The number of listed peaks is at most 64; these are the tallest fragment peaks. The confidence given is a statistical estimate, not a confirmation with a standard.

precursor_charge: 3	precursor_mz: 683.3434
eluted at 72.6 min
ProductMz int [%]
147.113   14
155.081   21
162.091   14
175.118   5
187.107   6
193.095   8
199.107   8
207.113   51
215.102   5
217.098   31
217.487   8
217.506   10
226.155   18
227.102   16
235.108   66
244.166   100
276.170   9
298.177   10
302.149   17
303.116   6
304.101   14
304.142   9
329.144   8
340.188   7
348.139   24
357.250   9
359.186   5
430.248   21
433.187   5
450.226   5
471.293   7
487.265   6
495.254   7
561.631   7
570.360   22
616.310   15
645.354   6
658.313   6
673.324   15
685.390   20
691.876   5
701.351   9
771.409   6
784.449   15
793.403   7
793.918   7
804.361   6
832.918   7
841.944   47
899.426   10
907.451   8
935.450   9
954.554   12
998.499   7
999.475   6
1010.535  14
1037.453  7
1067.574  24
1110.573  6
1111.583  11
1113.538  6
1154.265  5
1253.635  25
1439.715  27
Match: FSMPGFKGEGPEVDVNLPK, 99%
Formula: C93H142N22O28S | Calculated monoisotopic mass: 2047.0085 Da | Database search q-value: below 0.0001 | Source protein: AHNAK nucleoprotein (AHNAK, A0A3Q1NE82) | Protein's organism: Bos taurus | Neutral mass: 2047.008 Da | Order not shown by the fragments: F1-S2, P4-K7, G8-E9, G10-E12
Annotated peaks:
y1 147.11
y2 244.17
y3 357.25
y4 471.29
y5 570.36
y6 685.39
y7 784.45
y10 1067.57
y12 1253.64
y16^2 841.94
y16^3 561.63
y17^2 907.45
b2 235.11
y2-H2O 226.16
b2-H2O 217.10
b3-H2O 348.14
b13-H2O^2 673.32
a2 207.11
internal PG 155.08
internal VD-CO 187.11
internal PE-CO 199.11
internal VD 215.10
internal PE 227.10
internal FK 276.17
internal PGF 302.15
internal DVN 329.14
internal PGFK 430.25
internal PGFKG 487.27
internal PGFKGE 616.31

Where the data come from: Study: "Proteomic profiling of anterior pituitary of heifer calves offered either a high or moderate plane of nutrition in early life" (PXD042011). Biological source: Bos taurus. Proteolysis: trypsin. How were the spectra acquired? On Q Exactive HF, using HCD.